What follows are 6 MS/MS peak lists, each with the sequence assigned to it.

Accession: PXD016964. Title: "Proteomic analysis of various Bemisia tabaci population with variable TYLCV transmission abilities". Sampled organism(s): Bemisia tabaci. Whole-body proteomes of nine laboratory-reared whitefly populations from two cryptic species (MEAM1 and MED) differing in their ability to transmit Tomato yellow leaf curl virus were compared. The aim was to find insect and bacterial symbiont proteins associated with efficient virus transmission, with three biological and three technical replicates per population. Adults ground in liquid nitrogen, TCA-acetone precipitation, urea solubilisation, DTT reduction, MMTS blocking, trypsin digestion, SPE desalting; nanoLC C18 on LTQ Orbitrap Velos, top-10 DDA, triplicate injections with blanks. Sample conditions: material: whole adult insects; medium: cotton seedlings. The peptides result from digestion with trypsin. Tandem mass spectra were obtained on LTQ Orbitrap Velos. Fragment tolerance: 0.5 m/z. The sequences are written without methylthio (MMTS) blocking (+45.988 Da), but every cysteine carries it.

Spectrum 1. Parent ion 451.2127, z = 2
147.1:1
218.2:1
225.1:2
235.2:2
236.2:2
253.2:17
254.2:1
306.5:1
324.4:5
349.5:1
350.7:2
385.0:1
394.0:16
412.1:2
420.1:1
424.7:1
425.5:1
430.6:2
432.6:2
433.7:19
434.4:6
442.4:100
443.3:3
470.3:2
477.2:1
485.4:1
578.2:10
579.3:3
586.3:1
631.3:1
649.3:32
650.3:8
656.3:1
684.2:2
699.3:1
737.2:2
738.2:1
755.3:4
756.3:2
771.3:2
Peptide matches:
1) DHATQMAK - firm
Cleavages seen: 4 of 7
Protein's organism: Bemisia tabaci
Fragment annotation:
147.1:1 [none]
218.2:1 [none]
225.1:2 [none]
235.2:2 [none]
236.2:2 [none]
253.2:17 [b_2]
254.2:1 [none]
306.5:1 [none]
324.4:5 [none]
349.5:1 [none]
350.7:2 [none]
385.0:1 [none]
394.0:16 [y_7(2+)]
412.1:2 [none]
420.1:1 [none]
424.7:1 [none]
425.5:1 [none]
430.6:2 [none]
432.6:2 [none]
433.7:19 [none]
434.4:6 [none]
442.4:100 [precursor-H2O(2+)]
443.3:3 [none]
470.3:2 [none]
477.2:1 [none]
485.4:1 [none]
578.2:10 [y_5]
579.3:3 [y_5 13C]
586.3:1 [none]
631.3:1 [none]
649.3:32 [y_6]
650.3:8 [y_6 13C]
656.3:1 [none]
684.2:2 [none]
699.3:1 [none]
737.2:2 [none]
738.2:1 [none]
755.3:4 [b_7]
756.3:2 [b_7 13C]
771.3:2 [none]

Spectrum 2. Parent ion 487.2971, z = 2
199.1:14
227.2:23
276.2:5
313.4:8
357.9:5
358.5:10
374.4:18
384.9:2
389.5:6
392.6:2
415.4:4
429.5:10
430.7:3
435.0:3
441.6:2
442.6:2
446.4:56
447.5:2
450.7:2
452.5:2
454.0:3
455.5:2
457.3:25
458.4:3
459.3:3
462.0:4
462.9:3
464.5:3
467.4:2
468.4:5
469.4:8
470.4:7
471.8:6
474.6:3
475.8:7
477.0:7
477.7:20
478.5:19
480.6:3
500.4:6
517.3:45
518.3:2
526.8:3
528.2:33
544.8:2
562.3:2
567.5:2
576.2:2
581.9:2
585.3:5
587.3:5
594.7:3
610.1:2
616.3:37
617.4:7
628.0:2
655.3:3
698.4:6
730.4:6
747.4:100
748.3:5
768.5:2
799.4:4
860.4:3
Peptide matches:
1) LLMVAGITR - firm
Cleavages seen: 8 of 8
Protein's organism: Bemisia tabaci
Fragment annotation:
199.1:14 [a_2]
227.2:23 [b_2]
276.2:5 [y_2]
313.4:8 [none]
357.9:5 [none]
358.5:10 [b_3]
374.4:18 [y_7(2+)]
384.9:2 [none]
389.5:6 [none]
392.6:2 [none]
415.4:4 [none]
429.5:10 [a_4 or y_4-NH3]
430.7:3 [none]
435.0:3 [none]
441.6:2 [none]
442.6:2 [none]
446.4:56 [y_4]
447.5:2 [y_4 13C]
450.7:2 [none]
452.5:2 [none]
454.0:3 [none]
455.5:2 [none]
457.3:25 [b_4]
458.4:3 [b_4 13C]
459.3:3 [none]
462.0:4 [none]
462.9:3 [none]
464.5:3 [none]
467.4:2 [none]
468.4:5 [none]
469.4:8 [none]
470.4:7 [none]
471.8:6 [none]
474.6:3 [none]
475.8:7 [none]
477.0:7 [none]
477.7:20 [none]
478.5:19 [none]
480.6:3 [none]
500.4:6 [none]
517.3:45 [y_5]
518.3:2 [y_5 13C]
526.8:3 [none]
528.2:33 [b_5]
544.8:2 [none]
562.3:2 [none]
567.5:2 [none]
576.2:2 [none]
581.9:2 [none]
585.3:5 [b_6]
587.3:5 [none]
594.7:3 [none]
610.1:2 [none]
616.3:37 [y_6]
617.4:7 [y_6 13C]
628.0:2 [none]
655.3:3 [none]
698.4:6 [b_7]
730.4:6 [y_7-NH3]
747.4:100 [y_7]
748.3:5 [y_7 13C]
768.5:2 [none]
799.4:4 [b_8]
860.4:3 [y_8]

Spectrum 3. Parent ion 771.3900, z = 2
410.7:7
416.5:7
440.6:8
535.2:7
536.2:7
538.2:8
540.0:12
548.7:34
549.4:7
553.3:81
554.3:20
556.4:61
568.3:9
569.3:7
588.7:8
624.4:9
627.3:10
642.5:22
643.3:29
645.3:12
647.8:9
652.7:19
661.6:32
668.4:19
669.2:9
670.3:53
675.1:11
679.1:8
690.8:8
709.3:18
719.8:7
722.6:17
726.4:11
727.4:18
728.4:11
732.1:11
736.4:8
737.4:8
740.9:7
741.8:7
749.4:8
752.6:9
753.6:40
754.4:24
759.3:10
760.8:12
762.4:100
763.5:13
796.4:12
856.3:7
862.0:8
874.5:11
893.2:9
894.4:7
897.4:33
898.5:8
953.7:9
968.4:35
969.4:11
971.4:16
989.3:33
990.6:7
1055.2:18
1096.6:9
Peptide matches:
1) SDQDKATKDHQIR - firm
Cleavages seen: 7 of 12
Protein's organism: Bemisia tabaci
Fragment annotation:
410.7:7 [none]
416.5:7 [none]
440.6:8 [none]
535.2:7 [y_4-H2O]
536.2:7 [none]
538.2:8 [none]
540.0:12 [none]
548.7:34 [y_9(2+)]
549.4:7 [none]
553.3:81 [y_4]
554.3:20 [y_4 13C]
556.4:61 [none]
568.3:9 [none]
569.3:7 [none]
588.7:8 [none]
624.4:9 [none]
627.3:10 [b_6-H2O]
642.5:22 [none]
643.3:29 [none]
645.3:12 [b_6]
647.8:9 [none]
652.7:19 [none]
661.6:32 [none]
668.4:19 [y_5]
669.2:9 [y_5 13C]
670.3:53 [y_11(2+)]
675.1:11 [none]
679.1:8 [none]
690.8:8 [none]
709.3:18 [none]
719.8:7 [none]
722.6:17 [none]
726.4:11 [none]
727.4:18 [none]
728.4:11 [none]
732.1:11 [none]
736.4:8 [none]
737.4:8 [none]
740.9:7 [none]
741.8:7 [none]
749.4:8 [none]
752.6:9 [none]
753.6:40 [none]
754.4:24 [none]
759.3:10 [none]
760.8:12 [none]
762.4:100 [precursor-H2O(2+)]
763.5:13 [none]
796.4:12 [y_6]
856.3:7 [b_8-H2O]
862.0:8 [none]
874.5:11 [b_8]
893.2:9 [none]
894.4:7 [none]
897.4:33 [y_7]
898.5:8 [y_7 13C]
953.7:9 [none]
968.4:35 [y_8]
969.4:11 [y_8 13C]
971.4:16 [b_9-H2O]
989.3:33 [b_9]
990.6:7 [none]
1055.2:18 [none]
1096.6:9 [y_9]

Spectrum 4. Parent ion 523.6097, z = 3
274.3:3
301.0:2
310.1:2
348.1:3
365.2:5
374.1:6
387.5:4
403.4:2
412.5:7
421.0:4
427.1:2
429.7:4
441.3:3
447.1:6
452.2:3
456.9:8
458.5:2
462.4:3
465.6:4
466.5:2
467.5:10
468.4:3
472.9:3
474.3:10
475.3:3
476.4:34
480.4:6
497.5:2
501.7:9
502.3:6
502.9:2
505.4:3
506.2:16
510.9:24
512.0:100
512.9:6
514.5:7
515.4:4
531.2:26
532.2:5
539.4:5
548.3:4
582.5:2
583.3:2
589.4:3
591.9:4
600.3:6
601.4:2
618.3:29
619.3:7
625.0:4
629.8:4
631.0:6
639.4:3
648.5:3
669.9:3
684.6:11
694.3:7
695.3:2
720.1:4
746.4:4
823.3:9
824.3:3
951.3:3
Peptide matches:
1) LVHQTDEQSGSIVR - good
Cleavages seen: 5 of 13
Protein's organism: Bemisia tabaci
Fragment annotation:
274.3:3 [none]
301.0:2 [none]
310.1:2 [none]
348.1:3 [none]
365.2:5 [none]
374.1:6 [none]
387.5:4 [none]
403.4:2 [none]
412.5:7 [none]
421.0:4 [none]
427.1:2 [none]
429.7:4 [none]
441.3:3 [none]
447.1:6 [none]
452.2:3 [none]
456.9:8 [none]
458.5:2 [none]
462.4:3 [none]
465.6:4 [none]
466.5:2 [none]
467.5:10 [b_8-H2O(2+) or b_8-NH3(2+)]
468.4:3 [none]
472.9:3 [none]
474.3:10 [y_4]
475.3:3 [y_4 13C]
476.4:34 [b_8(2+)]
480.4:6 [none]
497.5:2 [none]
501.7:9 [none]
502.3:6 [none]
502.9:2 [none]
505.4:3 [none]
506.2:16 [none]
510.9:24 [b_9-H2O(2+)]
512.0:100 [none]
512.9:6 [none]
514.5:7 [none]
515.4:4 [none]
531.2:26 [y_5]
532.2:5 [y_5 13C]
539.4:5 [none]
548.3:4 [b_10(2+)]
582.5:2 [none]
583.3:2 [none]
589.4:3 [none]
591.9:4 [none]
600.3:6 [y_6-H2O]
601.4:2 [y_6-H2O 13C]
618.3:29 [y_6]
619.3:7 [y_6 13C]
625.0:4 [none]
629.8:4 [none]
631.0:6 [none]
639.4:3 [none]
648.5:3 [none]
669.9:3 [none]
684.6:11 [none]
694.3:7 [b_6]
695.3:2 [b_6 13C]
720.1:4 [none]
746.4:4 [y_7]
823.3:9 [b_7]
824.3:3 [b_7 13C]
951.3:3 [none]

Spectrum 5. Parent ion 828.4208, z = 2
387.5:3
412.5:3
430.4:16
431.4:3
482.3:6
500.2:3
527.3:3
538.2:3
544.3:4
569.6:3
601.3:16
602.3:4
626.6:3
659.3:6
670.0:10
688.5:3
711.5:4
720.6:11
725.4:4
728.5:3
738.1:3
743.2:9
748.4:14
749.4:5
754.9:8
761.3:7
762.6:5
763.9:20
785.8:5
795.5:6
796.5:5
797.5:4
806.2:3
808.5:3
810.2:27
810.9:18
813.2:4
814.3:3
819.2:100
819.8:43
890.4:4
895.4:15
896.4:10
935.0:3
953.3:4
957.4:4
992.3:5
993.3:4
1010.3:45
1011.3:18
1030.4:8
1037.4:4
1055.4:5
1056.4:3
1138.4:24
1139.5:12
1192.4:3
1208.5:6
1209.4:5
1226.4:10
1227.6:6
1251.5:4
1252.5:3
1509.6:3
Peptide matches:
1) ESTSLKDFFGNPSVK - firm
Cleavages seen: 11 of 14
Protein's organism: Bemisia tabaci
Fragment annotation:
387.5:3 [none]
412.5:3 [none]
430.4:16 [y_4]
431.4:3 [y_4 13C]
482.3:6 [none]
500.2:3 [b_5-H2O]
527.3:3 [y_5-NH3]
538.2:3 [none]
544.3:4 [y_5]
569.6:3 [none]
601.3:16 [y_6]
602.3:4 [y_6 13C]
626.6:3 [none]
659.3:6 [none]
670.0:10 [y_12(2+)]
688.5:3 [none]
711.5:4 [none]
720.6:11 [y_13(2+)]
725.4:4 [none]
728.5:3 [none]
738.1:3 [none]
743.2:9 [b_7-H2O]
748.4:14 [y_7]
749.4:5 [y_7 13C]
754.9:8 [y_14-H2O(2+)]
761.3:7 [b_7]
762.6:5 [none]
763.9:20 [y_14(2+)]
785.8:5 [none]
795.5:6 [none]
796.5:5 [none]
797.5:4 [none]
806.2:3 [none]
808.5:3 [none]
810.2:27 [none]
810.9:18 [none]
813.2:4 [none]
814.3:3 [none]
819.2:100 [precursor-H2O(2+)]
819.8:43 [none]
890.4:4 [b_8-H2O]
895.4:15 [y_8]
896.4:10 [y_8 13C]
935.0:3 [none]
953.3:4 [none]
957.4:4 [none]
992.3:5 [y_9-H2O]
993.3:4 [none]
1010.3:45 [y_9]
1011.3:18 [y_9 13C]
1030.4:8 [none]
1037.4:4 [b_9-H2O]
1055.4:5 [b_9]
1056.4:3 [b_9 13C]
1138.4:24 [y_10]
1139.5:12 [y_10 13C]
1192.4:3 [none]
1208.5:6 [b_11-H2O]
1209.4:5 [none]
1226.4:10 [b_11]
1227.6:6 [b_11 13C]
1251.5:4 [y_11]
1252.5:3 [y_11 13C]
1509.6:3 [none]

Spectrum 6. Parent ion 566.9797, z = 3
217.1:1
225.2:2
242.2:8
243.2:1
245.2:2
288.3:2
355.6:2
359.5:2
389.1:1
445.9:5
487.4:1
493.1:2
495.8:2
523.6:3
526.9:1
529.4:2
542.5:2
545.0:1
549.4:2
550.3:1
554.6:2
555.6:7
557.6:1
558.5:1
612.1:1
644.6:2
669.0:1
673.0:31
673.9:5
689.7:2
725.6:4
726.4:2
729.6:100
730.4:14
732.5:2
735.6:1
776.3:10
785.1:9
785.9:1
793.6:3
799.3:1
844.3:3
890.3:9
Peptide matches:
1) LQIGGQEVIIEEDKK - good
Cleavages seen: 4 of 14
Protein's organism: Bemisia tabaci
Fragment annotation:
217.1:1 [none]
225.2:2 [none]
242.2:8 [b_2]
243.2:1 [none]
245.2:2 [none]
288.3:2 [none]
355.6:2 [none]
359.5:2 [none]
389.1:1 [none]
445.9:5 [none]
487.4:1 [none]
493.1:2 [none]
495.8:2 [none]
523.6:3 [none]
526.9:1 [none]
529.4:2 [none]
542.5:2 [none]
545.0:1 [none]
549.4:2 [none]
550.3:1 [none]
554.6:2 [none]
555.6:7 [none]
557.6:1 [none]
558.5:1 [none]
612.1:1 [none]
644.6:2 [y_11(2+)]
669.0:1 [none]
673.0:31 [y_12(2+)]
673.9:5 [none]
689.7:2 [none]
725.6:4 [none]
726.4:2 [none]
729.6:100 [y_13(2+)]
730.4:14 [none]
732.5:2 [none]
735.6:1 [none]
776.3:10 [none]
785.1:9 [none]
785.9:1 [none]
793.6:3 [y_14(2+)]
799.3:1 [none]
844.3:3 [none]
890.3:9 [none]